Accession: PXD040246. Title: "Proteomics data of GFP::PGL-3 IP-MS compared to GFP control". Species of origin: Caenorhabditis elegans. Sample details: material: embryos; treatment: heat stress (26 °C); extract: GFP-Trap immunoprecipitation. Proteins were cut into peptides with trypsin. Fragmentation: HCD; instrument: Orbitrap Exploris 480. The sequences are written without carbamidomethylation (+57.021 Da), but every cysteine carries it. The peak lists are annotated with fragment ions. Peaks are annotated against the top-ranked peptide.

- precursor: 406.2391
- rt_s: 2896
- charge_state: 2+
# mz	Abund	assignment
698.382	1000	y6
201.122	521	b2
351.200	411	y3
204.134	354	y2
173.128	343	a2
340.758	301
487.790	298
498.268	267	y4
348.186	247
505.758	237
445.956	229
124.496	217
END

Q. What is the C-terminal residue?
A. K, that is, lysine.

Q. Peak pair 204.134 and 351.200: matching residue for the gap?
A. That is a gap of 147.066, so it matches phenylalanine (F) (residue mass 147.068).

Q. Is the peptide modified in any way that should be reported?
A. No modifications to list.

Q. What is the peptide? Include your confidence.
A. ISLFFGK (almost certain, 99%)

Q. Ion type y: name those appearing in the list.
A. y2, y3, y4 and y6.

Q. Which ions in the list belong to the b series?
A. b2.